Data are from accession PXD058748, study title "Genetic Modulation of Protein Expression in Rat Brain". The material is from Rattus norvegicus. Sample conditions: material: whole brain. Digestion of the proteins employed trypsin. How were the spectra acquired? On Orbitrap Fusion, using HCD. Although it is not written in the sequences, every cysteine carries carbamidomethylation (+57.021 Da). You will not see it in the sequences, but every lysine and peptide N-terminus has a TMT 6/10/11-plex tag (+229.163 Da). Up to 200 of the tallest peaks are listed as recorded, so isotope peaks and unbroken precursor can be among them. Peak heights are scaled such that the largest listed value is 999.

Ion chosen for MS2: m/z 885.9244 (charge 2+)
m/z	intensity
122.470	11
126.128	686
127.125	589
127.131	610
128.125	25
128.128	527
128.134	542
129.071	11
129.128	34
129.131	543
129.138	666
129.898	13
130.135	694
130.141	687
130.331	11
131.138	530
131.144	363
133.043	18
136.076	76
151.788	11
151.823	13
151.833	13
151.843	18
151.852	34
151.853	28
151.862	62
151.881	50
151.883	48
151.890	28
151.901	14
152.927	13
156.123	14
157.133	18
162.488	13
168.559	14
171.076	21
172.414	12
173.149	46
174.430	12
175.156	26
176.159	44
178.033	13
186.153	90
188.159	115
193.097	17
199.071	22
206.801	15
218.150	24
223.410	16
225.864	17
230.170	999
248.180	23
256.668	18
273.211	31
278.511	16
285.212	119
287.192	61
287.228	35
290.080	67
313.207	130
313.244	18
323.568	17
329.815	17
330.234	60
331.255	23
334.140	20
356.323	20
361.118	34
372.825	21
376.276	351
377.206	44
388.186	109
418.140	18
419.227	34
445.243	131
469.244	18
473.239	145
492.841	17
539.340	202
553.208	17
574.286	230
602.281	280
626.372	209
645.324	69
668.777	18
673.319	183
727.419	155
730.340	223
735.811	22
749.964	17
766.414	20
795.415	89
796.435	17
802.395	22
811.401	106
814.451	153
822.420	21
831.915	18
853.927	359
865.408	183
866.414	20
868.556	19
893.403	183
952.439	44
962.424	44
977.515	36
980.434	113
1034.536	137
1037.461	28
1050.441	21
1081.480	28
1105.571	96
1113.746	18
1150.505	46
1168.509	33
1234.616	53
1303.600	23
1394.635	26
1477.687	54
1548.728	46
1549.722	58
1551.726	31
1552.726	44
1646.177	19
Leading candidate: M(ox)CEAGYSTSYK, firm, 99%
PTMs: oxidation on M1
Calculated monoisotopic mass: 1769.8370 Da
Mass error: -1.6 ppm
Share of listed intensity explained: 76%
Bond coverage: 10 of 10
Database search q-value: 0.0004
Protein match: Cathepsin B (Ctsb, P00787)
Position in protein: 210-220
Protein's organism: Rattus norvegicus
Measured neutral mass: 1769.834 Da
Marked peaks: reporter = 126.128, reporter = 127.125, reporter = 127.131, reporter = 128.125, reporter = 128.128, reporter = 128.134, reporter = 129.128, reporter = 129.131, reporter = 129.138, reporter = 130.135, reporter = 130.141, reporter = 131.138, reporter = 131.144, imm. C(cam) = 133.043, imm. Y = 136.076, intact tag = 230.170, int. CEA = 361.118, y1 = 376.276, b1 = 377.206, int. CEAG = 418.140, b2-CH4SO = 473.239, y2 = 539.340, b3-CH4SO = 602.281, y3 = 626.372, b4-CH4SO = 673.319, y4 = 727.419, b5-CH4SO = 730.340, y5-H2O = 796.435, y5 = 814.451, parent-CH4SO(2+) = 853.927, b6-CH4SO = 893.403, y6 = 977.515, b7-CH4SO = 980.434, y7 = 1034.536, b8-CH4SO = 1081.480, y8 = 1105.571, b9-CH4SO = 1168.509, y9 = 1234.616, y10 = 1394.635